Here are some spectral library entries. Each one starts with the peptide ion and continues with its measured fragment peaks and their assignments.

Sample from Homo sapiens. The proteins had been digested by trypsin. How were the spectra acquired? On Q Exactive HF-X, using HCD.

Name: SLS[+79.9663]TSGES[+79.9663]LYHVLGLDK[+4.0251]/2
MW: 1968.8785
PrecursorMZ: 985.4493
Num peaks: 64
201.12 23 b2
212.10 18
266.17 34 y2
270.14 57 b3-98
295.14 19
300.35 17
371.19 10 b4-98
379.25 11 y3
393.12 23
436.27 58 y4
440.22 10
514.35 10
549.35 47 y5
648.43 27 y6
653.30 16
653.81 10
658.86 16 y12-98^2
662.31 10
702.87 11
703.35 10
747.35 10 b14-98^2
752.90 28 y14-98^2
765.39 11
769.38 23
778.41 37
785.48 46 y7
787.41 35
801.90 19 y14^2
818.89 13
827.39 18
836.40 27 y15-98^2
869.96 10
878.47 31
886.96 13
887.47 100
896.46 13
927.46 15
936.46 48 precursor-98^2
948.55 29 y8
964.52 11
989.46 10
1051.56 19
1061.63 10 y9
1122.62 10
1126.52 11
1130.65 19 y10-98
1139.60 10
1147.63 15
1148.12 25
1148.60 19
1165.61 34
1167.59 10
1225.60 22
1228.62 11 y10
1259.68 11 y11-98
1264.67 33
1316.72 27 y12-98
1323.57 10 b12-98
1338.67 13
1403.75 25 y13-98
1414.68 10 y12
1450.76 12
1504.78 25 y14-98
1602.76 10 y14
Probability: 99%

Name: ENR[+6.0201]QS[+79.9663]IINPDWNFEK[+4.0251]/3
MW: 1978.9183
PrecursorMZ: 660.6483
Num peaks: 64
213.09 13 internal-PD
228.13 14 internal-IN
262.12 5 internal-NF
262.17 5 y2-18
275.66 4
280.18 5 y2
293.15 10
301.13 7 internal-WN
302.15 6 b5-98^2
327.18 14
335.69 36
336.19 14
344.70 35
349.69 7
358.69 11 b6-98^2
388.20 4 b3-18
401.24 10
406.22 6 b3
427.25 10 y3
450.23 5
469.73 6
470.23 43 y7^2
510.23 11
513.21 12 internal-NPDW
516.26 8 b4-18
534.27 5 b4
541.29 13 y4
550.31 11
585.29 17
586.28 4
587.34 5
603.30 46 b5-98
632.29 5
643.25 5
670.38 7
688.38 19
698.37 48
715.39 6
716.38 98 b6-98
727.37 38 y5
783.45 6
789.33 7 internal-PDWNFE
801.47 12
809.91 8
810.41 9
811.45 7
814.36 5 b6
829.46 24 b7-98
842.40 27 y6
909.43 10 b7-18
921.44 7 y7-18
922.43 7 y7-17
925.50 9
926.48 6
927.44 11 b7
938.45 10
939.45 100 y7
943.51 26 b8-98
1023.48 8 b8-18
1036.47 6 y8-17
1041.49 5 b8
1053.50 30 y8
1064.46 10
1177.55 7
Probability: 99%

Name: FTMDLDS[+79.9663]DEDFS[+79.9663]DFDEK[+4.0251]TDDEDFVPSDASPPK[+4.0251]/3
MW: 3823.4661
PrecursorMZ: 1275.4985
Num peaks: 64
221.13 13 a2
231.11 9 b2-18
247.07 4 internal-MD
248.19 9 y2
249.12 16 b2
300.36 3
327.23 4 y3-18
344.24 5
345.24 57 y3
348.12 9 internal-TMD
362.15 5 b3-18
432.28 7 y4
458.19 4 internal-PSDAS
477.18 3 b4-18
495.19 16 b4
503.31 9 y5
537.32 4
580.28 4 a5
590.26 4 b5-18
593.26 3
608.28 3 b5
723.29 4
784.41 6 y8-18
801.42 7
802.43 100 y8
832.40 5
837.36 3
878.43 4 y16^2
901.49 13 y9
942.95 3 y17^2
943.45 6 y17^2 iso1
1000.46 3 y18^2
1036.40 3 b9-98
1048.57 14 y10
1065.48 3 y19-17^2
1073.99 3 y19^2
1136.11 5
1151.42 4 b10-98
1163.60 7 y11
1166.53 4
1185.10 4
1239.55 7 y22-98^2
1292.64 8 y12
1297.08 4 y23-98^2
1297.58 7 y23-98^2 iso1
1353.09 3
1361.61 3 y24-98^2
1407.67 6 y13
1453.62 4
1502.12 3
1511.13 6
1511.63 13
1522.66 5
1523.69 4
1560.61 4
1561.13 3
1567.68 3
1617.17 3
1623.74 9 y15
1624.76 6
1625.73 7
1626.18 4
1663.77 5
1691.19 4
Probability: 98%

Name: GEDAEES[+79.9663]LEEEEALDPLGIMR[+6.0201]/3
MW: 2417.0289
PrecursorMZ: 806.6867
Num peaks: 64
201.09 3 internal-AE
211.14 2 internal-PL
213.09 2 internal-DP
229.12 2 internal-LD
241.08 5 internal-EE-18
244.09 2
259.09 9 internal-EE
268.16 2
269.02 2
276.13 2
297.02 7
300.15 3
300.35 4
302.10 5 b3
312.18 4 y2
316.11 2 internal-EDA
330.06 3
330.13 3 internal-AEE
346.71 12 y6^2
367.21 7
370.12 4 internal-EEE-18
373.13 3 b4
388.13 2 internal-EEE
428.03 3
444.09 3
480.30 4
482.29 15 y4
484.17 2 b5-18
502.18 3 b5
552.23 2
570.24 3
576.31 2
593.38 6
595.37 8 y5
631.22 3 b6
665.25 2
675.39 3 y6-17
691.42 5
692.42 100 y6
699.29 3
770.33 2
795.32 2
809.45 2
813.33 6 b8-98
828.33 2
855.52 6
920.53 14 y8
926.55 5
942.37 7 b9-98
991.57 8 y9
1040.35 2 b9
1041.58 11
1053.41 2
1071.41 5 b10-98
1120.62 3 y10
1152.61 3
1169.38 3 b10
1169.65 5
1200.45 6 b11-98
1298.43 4 b11
1311.49 2
1329.50 3 b12-98
1382.53 2
1400.53 5 b13-98
Probability: 99%

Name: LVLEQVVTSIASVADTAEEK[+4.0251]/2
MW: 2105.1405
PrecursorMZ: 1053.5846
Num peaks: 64
213.16 38 b2
228.14 5 internal-QV
240.10 5 internal-EQ-18
243.13 20 internal-LE
258.11 11 internal-EQ
262.17 5 y2-18
280.18 5 y2
300.37 10
312.23 6
326.24 15 b3
330.06 8
339.17 8 internal-EQV-18
342.20 10 internal-VLE
357.18 9 internal-EQV
371.19 37 internal-LEQ
395.27 7
423.26 9
452.25 8
453.25 5
455.29 16 b4
470.26 24 internal-VLEQ
472.32 6
480.26 14 y4
541.33 5
551.32 5
552.31 5
555.35 8 a5
569.33 25
580.30 5
581.31 36 y5
583.35 29 b5
637.39 13
654.42 6 a6
664.41 5 b6-18
665.40 8
668.39 6
682.41 41 b6
696.34 21 y6
751.44 7
767.37 44 y7
781.49 15 b7
782.48 5
783.47 5
864.52 7 b8-18
866.44 15 y8
882.52 5 b8
951.55 6 b9-18
953.48 52 y9
954.46 14
956.53 14
1024.51 91 y10
1137.59 36 y11
1206.61 5 y12-18
1224.63 56 y12
1307.65 7 y13-18
1325.68 100 y13
1406.73 8 y14-18
1424.75 96 y14
1523.82 35 y15
1634.84 8 y16-17
1651.87 12 y16
1652.90 6
1780.89 6
1781.93 5
Probability: 99%